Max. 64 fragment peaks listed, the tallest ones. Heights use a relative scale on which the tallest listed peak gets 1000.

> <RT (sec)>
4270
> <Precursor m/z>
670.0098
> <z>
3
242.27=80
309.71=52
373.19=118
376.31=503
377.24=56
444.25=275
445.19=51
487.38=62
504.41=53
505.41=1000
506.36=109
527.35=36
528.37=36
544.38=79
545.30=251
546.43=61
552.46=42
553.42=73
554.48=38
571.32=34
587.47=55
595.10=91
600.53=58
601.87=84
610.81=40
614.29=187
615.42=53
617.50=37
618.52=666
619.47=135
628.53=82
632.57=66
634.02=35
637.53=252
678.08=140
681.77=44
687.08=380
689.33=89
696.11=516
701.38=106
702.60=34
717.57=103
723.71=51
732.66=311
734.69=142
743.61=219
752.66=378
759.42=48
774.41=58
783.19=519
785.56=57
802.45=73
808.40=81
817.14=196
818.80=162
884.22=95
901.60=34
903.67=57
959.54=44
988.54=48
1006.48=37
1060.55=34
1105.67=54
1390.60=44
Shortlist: {"[Acetyl]-AQMATSSTDAVDAVLEK[TMT6plex]": "99%"}
Modified residues: acetylation on the N-terminus and a TMT 6/10/11-plex tag on K17
Precursor error: +2.1 ppm
Matched intensity: 86%
Backbone bonds with an ion: 13 of 16
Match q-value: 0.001
Assignments: b2 at 242.27, b3 at 373.19, y1 at 376.31, y1 M+1 at 377.24, b4 at 444.25, b4 M+1 at 445.19, y2-H2O at 487.38, y2 at 505.41, y2 M+1 at 506.36, b5-H2O at 527.35, b11-H2O++ at 544.38, b5 at 545.30, b5 M+1 at 546.43, b11++ at 553.42, y9++ at 595.10, y3-H2O at 600.53, b12-H2O++ at 601.87, b12++ at 610.81, b6-H2O at 614.29, b6-H2O M+1 at 615.42, y3 at 618.52, y3 M+1 at 619.47, b13-H2O++ at 637.53, b14-H2O++ at 687.08, y11++ at 689.33, b14++ at 696.11, b7-H2O at 701.38, y4 at 717.57, y12++ at 732.66, b15-H2O++ at 743.61, b15++ at 752.66, y13++ at 783.19, b8-H2O at 802.45, b16++ at 817.14, y14++ at 818.80, y15++ at 884.22, y6 at 903.67, b10-H2O at 988.54, b10 at 1006.48, b11 at 1105.67, b14 at 1390.60

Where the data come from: This one is from Pelagomonas calceolata. Recorded for this sample: strain: CCMP1756; material: cells; medium: Aquil synthetic seawater; mixed conditions: iron replete, deplete and resupply at high and low light, day and night, plus pooled reference; fraction: 10. Peptides were generated by digestion with trypsin. Instrument: LTQ Orbitrap Velos; fragmentation: CID. Fragment m/z values are accurate only to about 0.5.